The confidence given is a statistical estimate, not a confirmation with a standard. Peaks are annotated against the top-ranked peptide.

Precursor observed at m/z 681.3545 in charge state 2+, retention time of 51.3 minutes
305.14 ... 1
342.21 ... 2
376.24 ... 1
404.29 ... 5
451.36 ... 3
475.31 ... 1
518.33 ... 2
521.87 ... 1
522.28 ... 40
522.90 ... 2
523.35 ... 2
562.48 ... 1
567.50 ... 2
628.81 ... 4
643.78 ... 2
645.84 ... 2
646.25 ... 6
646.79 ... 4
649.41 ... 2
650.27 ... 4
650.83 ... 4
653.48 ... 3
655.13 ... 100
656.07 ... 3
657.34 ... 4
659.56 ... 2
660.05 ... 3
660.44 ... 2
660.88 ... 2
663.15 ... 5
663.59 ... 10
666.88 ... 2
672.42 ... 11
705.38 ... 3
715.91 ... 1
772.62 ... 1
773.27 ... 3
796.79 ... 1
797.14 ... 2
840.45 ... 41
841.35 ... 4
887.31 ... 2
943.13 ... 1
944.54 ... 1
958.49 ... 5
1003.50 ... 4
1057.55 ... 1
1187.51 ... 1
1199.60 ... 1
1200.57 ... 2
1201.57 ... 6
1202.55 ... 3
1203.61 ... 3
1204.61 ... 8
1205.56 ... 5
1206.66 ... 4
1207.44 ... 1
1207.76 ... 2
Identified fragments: 522.28 y4, 958.49 y8, 404.29 b1 +[TMTpro]-V, 840.45 b5, 1003.50 b6 +Y, 672.42 precursor-H2O^2, 841.35 b5+i
Peptide matches:
- [TMTpro]-VASYDYPSR - confident, 99%
Modified residues: a TMTpro tag on the N-terminus | Mass error: -0.2 ppm | Explained intensity: 32% | Bond coverage: 3 of 8 | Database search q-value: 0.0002 | Observed mass: 1360.694 Da | Residues whose order the peaks leave open: A2-D5, P7-R9

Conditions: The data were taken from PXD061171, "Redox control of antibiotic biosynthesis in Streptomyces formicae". Organism of origin: Streptomyces formicae. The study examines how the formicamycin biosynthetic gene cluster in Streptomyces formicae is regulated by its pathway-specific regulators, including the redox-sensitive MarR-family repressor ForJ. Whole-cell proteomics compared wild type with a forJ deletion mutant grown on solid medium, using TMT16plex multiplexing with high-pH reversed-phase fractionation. Sample details: material: whole-cell biomass; medium: SFM agar; time: 5 days growth. Cleaved with trypsin. Fragmentation by CID; spectra measured on Orbitrap Eclipse. The fragment scans are low resolution (about ±0.5 m/z).